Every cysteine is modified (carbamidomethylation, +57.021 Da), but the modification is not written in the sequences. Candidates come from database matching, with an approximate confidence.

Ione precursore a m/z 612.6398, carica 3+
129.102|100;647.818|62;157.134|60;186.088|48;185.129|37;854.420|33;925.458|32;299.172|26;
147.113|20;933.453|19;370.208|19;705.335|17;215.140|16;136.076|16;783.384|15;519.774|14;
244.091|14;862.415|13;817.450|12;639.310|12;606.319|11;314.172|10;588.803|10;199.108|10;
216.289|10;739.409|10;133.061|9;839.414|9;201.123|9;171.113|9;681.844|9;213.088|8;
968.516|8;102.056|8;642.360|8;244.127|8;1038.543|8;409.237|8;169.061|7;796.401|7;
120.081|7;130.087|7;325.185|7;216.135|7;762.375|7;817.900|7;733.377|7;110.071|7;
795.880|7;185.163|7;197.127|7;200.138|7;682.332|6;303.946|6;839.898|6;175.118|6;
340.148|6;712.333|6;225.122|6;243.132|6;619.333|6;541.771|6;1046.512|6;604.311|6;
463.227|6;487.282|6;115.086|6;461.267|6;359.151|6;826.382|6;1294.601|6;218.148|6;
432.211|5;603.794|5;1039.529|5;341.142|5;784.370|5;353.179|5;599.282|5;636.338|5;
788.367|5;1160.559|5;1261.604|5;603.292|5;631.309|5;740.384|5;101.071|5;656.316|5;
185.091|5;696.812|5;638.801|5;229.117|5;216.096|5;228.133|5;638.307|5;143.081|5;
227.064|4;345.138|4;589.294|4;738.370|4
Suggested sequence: ALELDPDNDTYKSNLK
Chance of being right: 99%
Mods: none | Calculated monoisotopic mass: 1834.8949 Da | Error: +1.5 ppm | Explained intensity: 36% | Cleavages seen: 9 of 15 | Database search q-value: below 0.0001 | Neutral mass: 1834.898 Da
Assigned peaks: imm(E) 102.056, y1-H2O 129.102, y1-NH3 130.087, imm(Y) 136.076, y1 147.113, a2 157.134, b2 185.129, b3 314.172, b4-H2O 409.237, y4 461.267, y9^2+ 541.771, y10^2+ 599.282, y11-H2O^2+ 638.801, y11-NH3^2+ 639.310, y11^2+ 647.818, y12-NH3^2+ 696.812, y12^2+ 705.335, y14^2+ 826.382, y8 968.516

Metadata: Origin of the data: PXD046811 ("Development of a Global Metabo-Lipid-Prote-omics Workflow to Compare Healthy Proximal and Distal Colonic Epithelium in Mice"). organism=Mus musculus. Sample details: genotype: wild type; health: healthy. The sample was digested using trypsin. MS/MS on Q Exactive HF-X, fragmentation by HCD.